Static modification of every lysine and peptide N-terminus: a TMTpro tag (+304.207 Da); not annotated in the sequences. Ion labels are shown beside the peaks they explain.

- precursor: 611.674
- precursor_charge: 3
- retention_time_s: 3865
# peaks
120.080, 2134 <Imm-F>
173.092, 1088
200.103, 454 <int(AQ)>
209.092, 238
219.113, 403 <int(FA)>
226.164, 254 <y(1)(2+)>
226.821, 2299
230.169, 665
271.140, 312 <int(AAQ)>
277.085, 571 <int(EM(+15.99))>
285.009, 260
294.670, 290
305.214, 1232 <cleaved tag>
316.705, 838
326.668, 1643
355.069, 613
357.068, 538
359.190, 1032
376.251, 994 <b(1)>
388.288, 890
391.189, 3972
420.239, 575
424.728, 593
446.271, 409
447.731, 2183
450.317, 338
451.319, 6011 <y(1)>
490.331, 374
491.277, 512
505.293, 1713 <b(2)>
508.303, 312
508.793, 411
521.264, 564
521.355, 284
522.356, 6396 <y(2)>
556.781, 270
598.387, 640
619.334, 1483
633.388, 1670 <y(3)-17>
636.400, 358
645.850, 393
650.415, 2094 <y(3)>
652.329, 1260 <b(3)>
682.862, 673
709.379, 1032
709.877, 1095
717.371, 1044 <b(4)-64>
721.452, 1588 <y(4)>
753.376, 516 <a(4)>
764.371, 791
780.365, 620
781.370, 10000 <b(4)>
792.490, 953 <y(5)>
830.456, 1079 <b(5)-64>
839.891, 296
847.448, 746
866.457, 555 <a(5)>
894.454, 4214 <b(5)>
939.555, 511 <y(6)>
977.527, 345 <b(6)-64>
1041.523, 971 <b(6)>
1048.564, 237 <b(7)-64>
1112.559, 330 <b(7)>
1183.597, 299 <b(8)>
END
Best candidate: AEM(+15.99)ELFAAQAK
Posterior probability: 0.99
Calculated monoisotopic mass: 1831.9999 Da
Cleavages seen: 10 of 10
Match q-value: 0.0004
Measured neutral mass: 1832.000 Da

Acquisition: The protease here was trypsin. The experiment used Orbitrap Fusion Lumos as its mass spectrometer.